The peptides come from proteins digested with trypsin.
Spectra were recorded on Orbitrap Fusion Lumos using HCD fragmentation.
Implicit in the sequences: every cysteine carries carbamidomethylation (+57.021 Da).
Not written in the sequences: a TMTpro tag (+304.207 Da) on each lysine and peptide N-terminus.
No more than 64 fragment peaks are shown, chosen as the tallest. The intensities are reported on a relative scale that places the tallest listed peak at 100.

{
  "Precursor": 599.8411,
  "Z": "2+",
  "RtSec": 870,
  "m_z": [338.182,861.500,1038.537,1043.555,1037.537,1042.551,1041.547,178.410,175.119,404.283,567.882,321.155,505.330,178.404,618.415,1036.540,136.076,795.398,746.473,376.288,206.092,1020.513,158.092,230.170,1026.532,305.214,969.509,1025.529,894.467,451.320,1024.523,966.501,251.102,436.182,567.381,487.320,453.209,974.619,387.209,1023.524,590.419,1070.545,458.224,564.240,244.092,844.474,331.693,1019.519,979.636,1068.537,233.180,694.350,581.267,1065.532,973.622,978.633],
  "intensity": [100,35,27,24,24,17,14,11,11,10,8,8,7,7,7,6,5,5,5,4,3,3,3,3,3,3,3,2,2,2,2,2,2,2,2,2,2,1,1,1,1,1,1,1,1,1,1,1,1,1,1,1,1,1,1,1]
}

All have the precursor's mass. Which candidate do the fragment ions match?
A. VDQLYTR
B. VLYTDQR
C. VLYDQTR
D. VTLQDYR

Answer D: VTLQDYR. The b and y ions that match come to 3 for A, 3 for B, 3 for C and 11 for D.

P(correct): 99%
Peak annotations: 175.119 is y1, 338.182 is y2, 453.209 is y3, 581.267 is y4, 694.350 is y5, 795.398 is y6, 404.283 is b1, 505.330 is b2, 618.415 is b3, 746.473 is b4, 861.500 is b5, 158.092 is y1-NH3, 321.155 is y2-NH3, 436.182 is y3-NH3, 564.240 is y4-NH3, 487.320 is b2-H2O, 844.474 is b5-NH3, 376.288 is a1, 590.419 is a3, 244.092 is internal-QD, 458.224 is internal-TLQD, 136.076 is imm. Y, 305.214 is whole tag